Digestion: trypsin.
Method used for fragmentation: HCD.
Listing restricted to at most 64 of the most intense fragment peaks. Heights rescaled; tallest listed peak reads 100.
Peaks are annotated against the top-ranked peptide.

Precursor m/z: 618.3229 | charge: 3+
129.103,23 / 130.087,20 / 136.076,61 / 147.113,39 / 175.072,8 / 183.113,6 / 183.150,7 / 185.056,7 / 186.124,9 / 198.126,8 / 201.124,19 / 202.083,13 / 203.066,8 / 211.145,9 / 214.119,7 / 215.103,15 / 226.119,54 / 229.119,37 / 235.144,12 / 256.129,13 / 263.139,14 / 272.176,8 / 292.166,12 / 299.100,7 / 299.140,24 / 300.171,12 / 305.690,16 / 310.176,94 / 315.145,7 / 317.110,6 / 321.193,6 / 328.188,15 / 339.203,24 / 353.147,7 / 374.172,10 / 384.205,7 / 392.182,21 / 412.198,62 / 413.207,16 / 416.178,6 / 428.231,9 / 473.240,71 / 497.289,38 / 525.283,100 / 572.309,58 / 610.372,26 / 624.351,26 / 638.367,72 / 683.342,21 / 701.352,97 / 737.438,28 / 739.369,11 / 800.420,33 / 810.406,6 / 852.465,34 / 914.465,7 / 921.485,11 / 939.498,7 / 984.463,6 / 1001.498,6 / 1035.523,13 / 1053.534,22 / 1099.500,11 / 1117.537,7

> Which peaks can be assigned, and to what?
129.103 y(1)-H2O, 130.087 y(1)-NH3, 136.076 immonium Y, 147.113 y(1), 175.072 internal DS-CO, 183.150 a(2), 185.056 internal DS-H2O, 186.124 internal NV-CO, 201.124 internal VE-CO, 202.083 internal SN, 203.066 internal DS, 211.145 b(2), 214.119 internal NV, 215.103 internal VD, 226.119 internal PQ, 229.119 internal VE, 235.144 internal VY-CO, 263.139 internal VY, 272.176 internal WI-CO, 292.166 y(2)-H2O, 299.100 internal DSN-H2O, 300.171 internal WI, 310.176 y(2), 315.145 internal QW, 317.110 internal DSN, 321.193 b(3)-H2O, 328.188 internal IVD, 339.203 b(3), 374.172 internal EVY-H2O, 392.182 internal EVY, 412.198 internal PQW, 416.178 internal VDSN, 428.231 internal QWI, 473.240 y(3), 497.289 a(4), 525.283 b(4), 572.309 y(4), 610.372 a(5), 624.351 internal PQWIV, 638.367 b(5), 683.342 y(5)-H2O, 701.352 y(5), 737.438 b(6), 800.420 y(6), 852.465 b(7), 914.465 y(7), 921.485 b(8)-H2O, 939.498 b(8), 984.463 y(8)-NH3, 1001.498 y(8), 1035.523 b(9)-H2O, 1053.534 b(9), 1099.500 y(9)-NH3

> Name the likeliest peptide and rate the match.
1. IPQWIVDSNVEVYYK (0.98)

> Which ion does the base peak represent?
The ion b(4) accounts for m/z 525.283: the first 4 residues (IPQW), charge 1+.

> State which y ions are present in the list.
y1, y2, y3, y4, y5, y6, y7 and y8.